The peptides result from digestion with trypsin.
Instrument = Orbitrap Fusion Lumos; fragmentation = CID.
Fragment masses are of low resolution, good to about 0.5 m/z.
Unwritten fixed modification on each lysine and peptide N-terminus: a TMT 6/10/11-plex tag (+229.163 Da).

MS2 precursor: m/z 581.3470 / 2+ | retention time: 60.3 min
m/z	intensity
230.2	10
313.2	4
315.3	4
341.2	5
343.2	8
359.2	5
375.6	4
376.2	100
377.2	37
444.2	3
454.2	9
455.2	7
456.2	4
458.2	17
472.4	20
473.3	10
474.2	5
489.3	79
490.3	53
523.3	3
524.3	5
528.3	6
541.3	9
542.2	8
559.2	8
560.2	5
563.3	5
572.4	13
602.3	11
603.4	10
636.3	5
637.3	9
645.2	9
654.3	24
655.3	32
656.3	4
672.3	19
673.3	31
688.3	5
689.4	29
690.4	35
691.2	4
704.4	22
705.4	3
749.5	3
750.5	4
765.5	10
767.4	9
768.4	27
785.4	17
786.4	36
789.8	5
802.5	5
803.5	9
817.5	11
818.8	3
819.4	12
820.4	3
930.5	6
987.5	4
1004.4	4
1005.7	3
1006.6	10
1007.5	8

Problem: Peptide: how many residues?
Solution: It contains 8 residues.

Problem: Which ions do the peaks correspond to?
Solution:
ion	m/z
y3	359.2
y4	458.2
y5	559.2
y6	688.3
y7	785.4
b3	603.4
b4	704.4
b5	803.5
b7	987.5
y3-H2O	341.2
y7-H2O	767.4
y7-NH3	768.4
p-H2O++	572.4
b4 iso1	705.4

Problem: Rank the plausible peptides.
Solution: FPETVLAR
Assignment confidence: confident, 99%

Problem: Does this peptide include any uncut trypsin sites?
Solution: No, none.

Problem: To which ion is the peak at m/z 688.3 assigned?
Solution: At m/z 688.3: y6, corresponding to the last 6 residues (ETVLAR), charge 1+.

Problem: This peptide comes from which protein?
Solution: ADP-ribosyl cyclase/cyclic ADP-ribose hydrolase 1 (CD38, P28907), residues 59 to 66.

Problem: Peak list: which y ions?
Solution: y3, y4, y5, y6 and y7.